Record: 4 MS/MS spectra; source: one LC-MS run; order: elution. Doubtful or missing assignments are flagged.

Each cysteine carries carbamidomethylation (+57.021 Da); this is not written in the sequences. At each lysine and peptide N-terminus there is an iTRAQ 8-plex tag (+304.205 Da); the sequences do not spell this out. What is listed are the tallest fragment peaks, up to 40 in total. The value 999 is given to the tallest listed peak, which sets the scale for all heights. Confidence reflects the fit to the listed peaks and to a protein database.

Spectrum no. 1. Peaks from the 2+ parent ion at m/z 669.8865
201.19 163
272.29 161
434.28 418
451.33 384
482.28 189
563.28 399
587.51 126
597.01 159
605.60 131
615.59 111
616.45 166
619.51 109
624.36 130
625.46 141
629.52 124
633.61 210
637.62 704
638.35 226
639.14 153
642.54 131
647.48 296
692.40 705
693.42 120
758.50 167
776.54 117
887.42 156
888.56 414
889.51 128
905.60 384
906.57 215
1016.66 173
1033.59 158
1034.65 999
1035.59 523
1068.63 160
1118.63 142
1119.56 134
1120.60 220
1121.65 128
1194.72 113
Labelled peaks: 434.28 -> b1+; 888.56 -> y7-NH3+; 563.28 -> y4+; 905.60 -> y7+; 906.57 -> y7+ M+1; 758.50 -> b4-H2O+; 776.54 -> b4+
Putative peptide: EQTLLQFR (40%) or other (60%)

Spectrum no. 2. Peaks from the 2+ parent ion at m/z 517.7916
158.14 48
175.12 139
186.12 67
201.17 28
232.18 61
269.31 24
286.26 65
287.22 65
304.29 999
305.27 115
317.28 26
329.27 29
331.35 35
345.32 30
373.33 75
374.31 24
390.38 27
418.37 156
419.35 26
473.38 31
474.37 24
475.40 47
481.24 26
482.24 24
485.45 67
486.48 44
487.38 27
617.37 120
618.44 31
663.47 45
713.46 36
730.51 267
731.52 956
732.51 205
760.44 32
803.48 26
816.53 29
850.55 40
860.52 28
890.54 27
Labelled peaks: none made
Putative peptide: no confident match

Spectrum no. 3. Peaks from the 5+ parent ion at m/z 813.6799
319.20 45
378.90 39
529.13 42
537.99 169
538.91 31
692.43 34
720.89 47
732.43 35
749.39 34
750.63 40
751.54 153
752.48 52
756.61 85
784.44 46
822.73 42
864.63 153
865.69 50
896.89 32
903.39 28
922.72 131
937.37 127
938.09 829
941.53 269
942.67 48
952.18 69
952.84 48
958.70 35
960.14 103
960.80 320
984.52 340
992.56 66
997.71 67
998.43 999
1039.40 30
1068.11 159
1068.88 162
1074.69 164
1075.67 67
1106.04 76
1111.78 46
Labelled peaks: none made
Putative peptide: not identified

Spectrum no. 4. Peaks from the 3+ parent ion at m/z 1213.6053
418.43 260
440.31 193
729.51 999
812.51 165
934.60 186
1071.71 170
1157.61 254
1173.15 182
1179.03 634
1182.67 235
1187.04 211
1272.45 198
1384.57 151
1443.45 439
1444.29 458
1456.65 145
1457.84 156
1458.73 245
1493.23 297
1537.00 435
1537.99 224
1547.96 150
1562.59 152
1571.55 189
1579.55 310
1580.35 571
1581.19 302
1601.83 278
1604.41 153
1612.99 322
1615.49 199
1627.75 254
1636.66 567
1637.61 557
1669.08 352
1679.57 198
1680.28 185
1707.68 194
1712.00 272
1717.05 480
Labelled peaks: 418.43 -> b1+; 1272.45 -> b22++; 1571.55 -> y13+; 934.60 -> b7+ or b16++; 1457.84 -> y12+ M+1; 1456.65 -> y12+
Putative peptide: LSSVGGETSLAEM[+15.9949]IATLSDACEREFGFLATR (60%) or other (40%)

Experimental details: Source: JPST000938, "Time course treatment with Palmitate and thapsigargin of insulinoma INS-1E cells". The sample analysed here came from Rattus rattus. Sample conditions: material: INS-1E insulinoma cells; strain: INS-1E. Proteins were proteolysed with trypsin. Instrument = LTQ Orbitrap Velos; fragmentation = CID. The fragment scans are low resolution (about ±0.5 m/z).